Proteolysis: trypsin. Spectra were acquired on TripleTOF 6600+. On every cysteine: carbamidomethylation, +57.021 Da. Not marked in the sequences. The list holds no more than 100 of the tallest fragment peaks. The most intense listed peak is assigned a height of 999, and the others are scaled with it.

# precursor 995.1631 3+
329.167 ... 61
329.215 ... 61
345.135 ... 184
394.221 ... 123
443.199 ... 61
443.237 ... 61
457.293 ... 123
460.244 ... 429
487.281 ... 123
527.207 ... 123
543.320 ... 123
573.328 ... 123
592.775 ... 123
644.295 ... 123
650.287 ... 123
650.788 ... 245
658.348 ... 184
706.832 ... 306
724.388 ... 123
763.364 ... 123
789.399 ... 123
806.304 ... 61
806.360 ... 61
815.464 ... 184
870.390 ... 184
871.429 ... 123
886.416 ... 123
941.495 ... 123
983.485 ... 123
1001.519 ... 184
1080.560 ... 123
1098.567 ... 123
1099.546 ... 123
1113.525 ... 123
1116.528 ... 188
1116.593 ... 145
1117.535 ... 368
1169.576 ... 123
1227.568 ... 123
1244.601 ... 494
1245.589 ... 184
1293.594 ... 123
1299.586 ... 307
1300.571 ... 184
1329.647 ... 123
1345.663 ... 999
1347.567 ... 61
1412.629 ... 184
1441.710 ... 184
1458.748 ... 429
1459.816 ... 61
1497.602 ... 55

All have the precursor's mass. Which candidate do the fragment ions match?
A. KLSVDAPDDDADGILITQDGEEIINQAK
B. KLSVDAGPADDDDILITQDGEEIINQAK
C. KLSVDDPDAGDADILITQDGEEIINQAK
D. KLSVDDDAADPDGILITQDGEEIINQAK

Candidate C. Counting the matched b and y ions gives 14 for A, 15 for B, 17 for C and 15 for D.

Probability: 99%
Annotation: [(329.22, "b3"), (460.24, "y4"), (527.21, "internal PDAGDA"), (543.32, "b5"), (573.33, "y5"), (592.78, "b12 2+"), (650.29, "b13 2+"), (658.35, "b6"), (706.83, "b14 2+"), (763.36, "b15 2+"), (815.46, "y7"), (983.49, "b19-NH3 2+"), (1001.52, "y9"), (1099.55, "y10-NH3"), (1113.53, "b11"), (1227.57, "y11-NH3"), (1244.60, "y11"), (1299.59, "b13"), (1345.66, "y12"), (1412.63, "b14"), (1441.71, "y13-NH3"), (1458.75, "y13")]